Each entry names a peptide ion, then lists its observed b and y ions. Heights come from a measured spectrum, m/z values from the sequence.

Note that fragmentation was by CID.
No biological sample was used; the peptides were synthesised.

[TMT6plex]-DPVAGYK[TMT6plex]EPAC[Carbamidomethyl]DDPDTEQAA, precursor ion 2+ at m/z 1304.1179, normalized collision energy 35
442.250	10	b(2)
541.318	60	b(3)
612.355	90	b(4)
669.377	30	b(5)
731.321	170	y(7)
743.919	30	b(10)^2+
823.934	40	b(11)^2+
832.440	60	b(6)
846.348	70	y(8)
881.448	270	b(12)^2+
888.401	70	y(14)^2+
938.961	999	b(13)^2+
961.375	40	y(9)
987.488	50	b(14)^2+
998.444	10	y(16)^2+
1033.962	20	y(17)^2+
1045.001	330	b(15)^2+
1095.525	60	b(16)^2+
1121.405	20	y(10)
1132.023	100	y(19)^2+
1160.046	150	b(17)^2+
1189.698	160	b(7)
1192.442	10	y(11)
1224.075	280	b(18)^2+
1259.594	490	b(19)^2+
1289.495	60	y(12)
1318.741	200	b(8)
1418.538	50	y(13)
1486.831	60	b(10)
1646.861	10	b(11)
1761.888	160	b(12)
1775.796	20	y(14)
1876.915	340	b(13)
1995.880	60	y(16)

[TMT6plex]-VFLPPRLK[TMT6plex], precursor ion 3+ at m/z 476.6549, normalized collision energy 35
188.642	30	y(1)^2+
245.184	30	y(2)^2+
323.234	30	y(3)^2+
329.239	420	b(1)
371.760	60	y(4)^2+
376.276	480	y(1)
420.287	380	y(5)^2+
470.303	280	b(6)^2+
489.360	569	y(2)
526.845	110	b(7)^2+
550.363	809	y(7)^2+
589.391	999	b(3)
645.461	20	y(3)
686.444	40	b(4)
742.514	40	y(4)
783.497	10	b(5)
839.566	140	y(5)
952.651	20	y(6)
1099.719	20	y(7)

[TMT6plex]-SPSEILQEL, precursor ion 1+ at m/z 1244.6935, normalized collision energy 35
501.287	40	b(3)
502.287	20	y(4)
630.330	440	b(4)
743.414	450	b(5)
744.414	30	y(6)
856.498	519	b(6)
928.499	200	y(8)
984.556	689	b(7)
1113.599	999	b(8)

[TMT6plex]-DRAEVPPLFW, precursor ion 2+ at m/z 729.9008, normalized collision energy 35
345.197	200	b(1)
352.166	80	y(2)
400.727	40	b(5)^2+
449.253	130	b(6)^2+
465.250	20	y(3)
497.780	120	b(7)^2+
501.298	40	b(2)
554.322	300	b(8)^2+
557.806	70	y(9)^2+
562.302	110	y(4)
572.335	90	b(3)
627.856	999	b(9)^2+
659.355	529	y(5)
701.378	709	b(4)
758.424	40	y(6)
800.446	370	b(5)
887.466	50	y(7)
897.499	40	b(6)
958.503	20	y(8)
994.552	10	b(7)
1107.636	190	b(8)
1114.604	240	y(9)
1254.704	70	b(9)